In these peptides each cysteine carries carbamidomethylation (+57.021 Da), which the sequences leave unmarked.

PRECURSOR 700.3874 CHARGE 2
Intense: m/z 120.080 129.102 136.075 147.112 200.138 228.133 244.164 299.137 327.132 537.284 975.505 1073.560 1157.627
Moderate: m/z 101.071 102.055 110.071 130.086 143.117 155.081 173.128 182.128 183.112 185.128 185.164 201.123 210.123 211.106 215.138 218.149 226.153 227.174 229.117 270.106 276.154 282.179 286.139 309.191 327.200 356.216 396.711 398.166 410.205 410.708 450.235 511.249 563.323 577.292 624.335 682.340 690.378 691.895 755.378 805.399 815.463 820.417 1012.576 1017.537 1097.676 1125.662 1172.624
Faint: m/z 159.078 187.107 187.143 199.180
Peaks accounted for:
mz,ion
147.112,y1
218.149,y2
450.235,y4
563.323,y5
1073.560,y10
537.284,y10²⁺
1172.624,y11
228.133,b2
327.200,b3
129.102,y1-H2O
130.086,y1-NH3
201.123,y2-NH3
210.123,b2-H2O
211.106,b2-NH3
309.191,b3-H2O
820.417,b8-NH3
101.071,a1
200.138,a2
270.106,int. PGD
398.166,int. PGDQ
511.249,int. PGDQL
624.335,int. PGDQLI
Best candidate: QVVPGDQLIMTAK, probability 99%
PTMs: none
Molecular formula: C61H106N16O19S
Calculated monoisotopic mass: 1398.7541 Da
Precursor mass error: +4.4 ppm
Intensity explained: 43%
Bond coverage: 6 of 12
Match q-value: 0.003
Measured neutral mass: 1398.760 Da

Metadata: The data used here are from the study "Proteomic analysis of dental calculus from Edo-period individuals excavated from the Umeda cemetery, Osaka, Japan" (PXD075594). Sample conditions: organism: Homo sapiens; material: dental calculus (archaeological). The proteins were cleaved with trypsin. Peptides were fragmented with HCD and the spectra were recorded on Q Exactive Plus.